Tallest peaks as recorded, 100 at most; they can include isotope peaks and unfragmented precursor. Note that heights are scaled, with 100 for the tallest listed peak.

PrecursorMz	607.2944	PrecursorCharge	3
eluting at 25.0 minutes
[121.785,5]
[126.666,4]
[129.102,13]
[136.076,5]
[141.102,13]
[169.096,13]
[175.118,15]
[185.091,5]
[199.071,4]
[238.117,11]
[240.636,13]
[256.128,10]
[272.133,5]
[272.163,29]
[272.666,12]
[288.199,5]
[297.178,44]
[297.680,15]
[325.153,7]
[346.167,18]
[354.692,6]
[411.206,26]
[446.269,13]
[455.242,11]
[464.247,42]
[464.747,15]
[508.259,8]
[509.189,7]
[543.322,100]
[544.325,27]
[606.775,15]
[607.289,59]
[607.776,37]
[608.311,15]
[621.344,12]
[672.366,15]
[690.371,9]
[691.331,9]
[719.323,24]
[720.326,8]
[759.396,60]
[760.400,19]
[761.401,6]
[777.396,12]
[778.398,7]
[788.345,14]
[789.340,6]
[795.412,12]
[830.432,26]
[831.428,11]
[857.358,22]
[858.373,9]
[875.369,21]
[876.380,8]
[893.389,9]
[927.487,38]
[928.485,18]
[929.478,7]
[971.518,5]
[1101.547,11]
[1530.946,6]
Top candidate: RGQS[+79.9663]PISSPASEPSAIR (highly likely)
Molecular formula: C72H123N24O29P | Protein's organism: Caenorhabditis elegans
Interpreted peaks: y1 at 175.118; y2 at 288.199; y4 at 446.269; y5 at 543.322; y5++ at 272.163; y6 at 672.366; y7 at 759.396; y8 at 830.432; y9 at 927.487; y9++ at 464.247; y11 at 1101.547; b4 at 509.189; b6 at 719.323; b8 at 893.389; y9-H2O++ at 455.242; b4-H3PO4 at 411.206; b5-H3PO4 at 508.259; b6-H3PO4 at 621.344; b7-H2O at 788.345; b7-H3PO4++ at 354.692; b8-H3PO4 at 795.412; b8-H2O at 875.369; a6 at 691.331; prec+++ at 607.289; PA-CO internal at 141.102; PA internal at 169.096; SP internal at 185.091; SPA-H2O internal at 238.117; SPA internal at 256.128; y5++ isotope at 272.666; y9++ isotope at 464.747; y5 isotope at 544.325; b6 isotope at 720.326; y7 isotope at 760.400; y7 2nd isotope at 761.401; b8-H2O isotope at 876.380; y9 isotope at 928.485

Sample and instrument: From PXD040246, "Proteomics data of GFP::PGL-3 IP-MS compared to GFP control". Material from Caenorhabditis elegans was analysed. The sample: material: embryos; treatment: heat stress (26 °C); extract: GFP-Trap immunoprecipitation. Proteins were digested with trypsin. These are HCD spectra acquired on Orbitrap Exploris 480.